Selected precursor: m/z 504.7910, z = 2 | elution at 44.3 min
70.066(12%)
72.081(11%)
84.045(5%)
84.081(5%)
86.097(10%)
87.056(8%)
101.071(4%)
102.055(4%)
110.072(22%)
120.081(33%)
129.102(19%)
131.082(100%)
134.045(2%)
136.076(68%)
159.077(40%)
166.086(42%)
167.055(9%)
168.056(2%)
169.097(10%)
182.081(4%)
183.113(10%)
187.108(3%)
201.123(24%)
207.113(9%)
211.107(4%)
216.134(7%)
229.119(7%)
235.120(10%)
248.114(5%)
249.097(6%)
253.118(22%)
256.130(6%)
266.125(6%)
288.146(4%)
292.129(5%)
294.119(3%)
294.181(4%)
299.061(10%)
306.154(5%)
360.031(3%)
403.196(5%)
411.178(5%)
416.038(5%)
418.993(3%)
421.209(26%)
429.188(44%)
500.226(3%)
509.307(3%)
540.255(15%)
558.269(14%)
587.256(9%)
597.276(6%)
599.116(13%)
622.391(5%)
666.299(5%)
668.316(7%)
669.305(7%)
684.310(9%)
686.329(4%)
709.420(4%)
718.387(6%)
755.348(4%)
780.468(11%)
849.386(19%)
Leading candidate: EVASLSKKF
Estimated confidence: 0.99
PTMs: none | Elemental formula: C46H77N11O14 | Share of listed intensity explained: 22% | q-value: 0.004 | Order taken from the database: E1-V2, S6-K7
What each peak is:
70.066(12%) (n/a)
72.081(11%) (immonium V)
84.045(5%) (immonium E-H2O)
84.081(5%) (immonium K-NH3)
86.097(10%) (immonium L/I)
87.056(8%) (n/a)
101.071(4%) (n/a)
102.055(4%) (a1)
110.072(22%) (n/a)
120.081(33%) (immonium F)
129.102(19%) (n/a)
131.082(100%) (n/a)
134.045(2%) (n/a)
136.076(68%) (n/a)
159.077(40%) (n/a)
166.086(42%) (y1)
167.055(9%) (n/a)
168.056(2%) (n/a)
169.097(10%) (n/a)
182.081(4%) (n/a)
183.113(10%) (n/a)
187.108(3%) (n/a)
201.123(24%) (a2)
207.113(9%) (n/a)
211.107(4%) (b2-H2O)
216.134(7%) (n/a)
229.119(7%) (b2)
235.120(10%) (n/a)
248.114(5%) (n/a)
249.097(6%) (n/a)
253.118(22%) (n/a)
256.130(6%) (n/a)
266.125(6%) (n/a)
288.146(4%) (n/a)
292.129(5%) (n/a)
294.119(3%) (n/a)
294.181(4%) (y2)
299.061(10%) (n/a)
306.154(5%) (n/a)
360.031(3%) (n/a)
403.196(5%) (n/a)
411.178(5%) (n/a)
416.038(5%) (n/a)
418.993(3%) (n/a)
421.209(26%) (n/a)
429.188(44%) (n/a)
500.226(3%) (n/a)
509.307(3%) (y4)
540.255(15%) (n/a)
558.269(14%) (n/a)
587.256(9%) (n/a)
597.276(6%) (n/a)
599.116(13%) (n/a)
622.391(5%) (y5)
666.299(5%) (n/a)
668.316(7%) (n/a)
669.305(7%) (n/a)
684.310(9%) (n/a)
686.329(4%) (n/a)
709.420(4%) (y6)
718.387(6%) (n/a)
755.348(4%) (n/a)
780.468(11%) (y7)
849.386(19%) (n/a)
Likely also present: SAYQHPASF (2+), giving 159.08: b2, 253.12: y2, 421.21: y4, 558.27: y5, 587.26: b5, 684.31: b6, 686.33: y6, 755.35: b7, 849.39: y7

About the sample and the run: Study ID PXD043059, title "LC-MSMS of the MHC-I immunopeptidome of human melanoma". Organism of origin: Homo sapiens. Measurement was carried out with no protease digestion. The data come from orbitrap.